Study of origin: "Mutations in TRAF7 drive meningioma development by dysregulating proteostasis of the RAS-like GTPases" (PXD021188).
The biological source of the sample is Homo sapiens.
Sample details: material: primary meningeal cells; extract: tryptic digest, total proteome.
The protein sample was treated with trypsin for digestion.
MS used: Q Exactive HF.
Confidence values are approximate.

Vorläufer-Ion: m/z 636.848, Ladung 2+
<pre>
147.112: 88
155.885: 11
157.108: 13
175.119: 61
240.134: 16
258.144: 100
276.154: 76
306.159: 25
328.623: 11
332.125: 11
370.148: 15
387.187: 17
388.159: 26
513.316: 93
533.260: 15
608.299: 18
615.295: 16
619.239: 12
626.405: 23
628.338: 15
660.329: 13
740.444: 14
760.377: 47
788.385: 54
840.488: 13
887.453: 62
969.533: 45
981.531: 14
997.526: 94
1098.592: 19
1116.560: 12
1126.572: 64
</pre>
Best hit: RKLDLNQEEK
Estimated confidence: high, 99%
Explained intensity: 60% | Cleavages seen: 5 of 9 | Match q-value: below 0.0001 | From protein: DNA repair protein XRCC1 (XRCC1, P18887) | Position in protein: 246-255 | Order not shown by the fragments: R1-D4, Q7-E8
Peak identities:
<pre>
147.112: 88 = y1
155.885: 11 = n/a
157.108: 13 = n/a
175.119: 61 = n/a
240.134: 16 = n/a
258.144: 100 = y2-H2O
276.154: 76 = y2
306.159: 25 = n/a
328.623: 11 = n/a
332.125: 11 = n/a
370.148: 15 = n/a
387.187: 17 = y3-H2O
388.159: 26 = n/a
513.316: 93 = b4
533.260: 15 = y4
608.299: 18 = n/a
615.295: 16 = n/a
619.239: 12 = n/a
626.405: 23 = b5
628.338: 15 = precursor-NH3++
660.329: 13 = n/a
740.444: 14 = b6
760.377: 47 = y6
788.385: 54 = n/a
840.488: 13 = n/a
887.453: 62 = n/a
969.533: 45 = n/a
981.531: 14 = n/a
997.526: 94 = b8
1098.592: 19 = y9-H2O
1116.560: 12 = n/a
1126.572: 64 = b9
</pre>